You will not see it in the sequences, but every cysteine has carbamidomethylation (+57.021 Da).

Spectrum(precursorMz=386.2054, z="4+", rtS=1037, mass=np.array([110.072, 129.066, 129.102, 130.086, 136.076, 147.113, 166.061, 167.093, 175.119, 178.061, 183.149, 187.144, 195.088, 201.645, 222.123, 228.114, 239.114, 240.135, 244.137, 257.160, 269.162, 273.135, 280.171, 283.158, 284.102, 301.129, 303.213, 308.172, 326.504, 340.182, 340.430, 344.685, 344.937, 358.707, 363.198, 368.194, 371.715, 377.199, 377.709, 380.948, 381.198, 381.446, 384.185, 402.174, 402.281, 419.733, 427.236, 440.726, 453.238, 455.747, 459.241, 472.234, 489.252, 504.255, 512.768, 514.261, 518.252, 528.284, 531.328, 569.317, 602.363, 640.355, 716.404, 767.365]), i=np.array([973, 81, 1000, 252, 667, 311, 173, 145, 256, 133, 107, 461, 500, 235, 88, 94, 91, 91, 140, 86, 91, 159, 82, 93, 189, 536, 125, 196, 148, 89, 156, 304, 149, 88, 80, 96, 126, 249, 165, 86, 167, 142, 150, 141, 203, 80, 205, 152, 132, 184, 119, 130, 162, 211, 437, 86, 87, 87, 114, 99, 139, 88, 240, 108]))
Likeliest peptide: GHIKEPLGTHGHMK
How sure: almost certain, 99%
Chemical formula: C67H108N22O18S; Backbone bonds with an ion: 7 of 13; Protein match: Pre-rRNA-processing protein TSR1 homolog (TSR1, Q2NL82); Residues: 739-752; Precursor neutral mass: 1540.792 Da; Order not shown by the fragments: G1-H2, K4-E5, G8-H10, G11-M13
Peak labels:
* 110.072 = immonium H
* 129.102 = y1-H2O
* 130.086 = y1-NH3
* 147.113 = y1
* 167.093 = a2
* 195.088 = b2
* 283.158 = b5^2
* 308.172 = b3
* 326.504 = y9^3
* 384.185 = y7^2
* 440.726 = y8^2
* 472.234 = y4
* 489.252 = y9^2
* 767.365 = y7
Probably mixed in: YHTINGHNAEVRK, charge 4, m/z 385.45; its peaks: b2 301.129, y2 303.213, b3 402.174, y3 402.281, y4 531.328, y5 602.363, y6 716.404

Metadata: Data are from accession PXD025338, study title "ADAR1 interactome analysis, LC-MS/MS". The sample was prepared from Homo sapiens. Sample conditions: strain: HEK-293T; material: cells. Proteins were cut into peptides with trypsin. Fragment spectra were generated by HCD and measured on Q Exactive.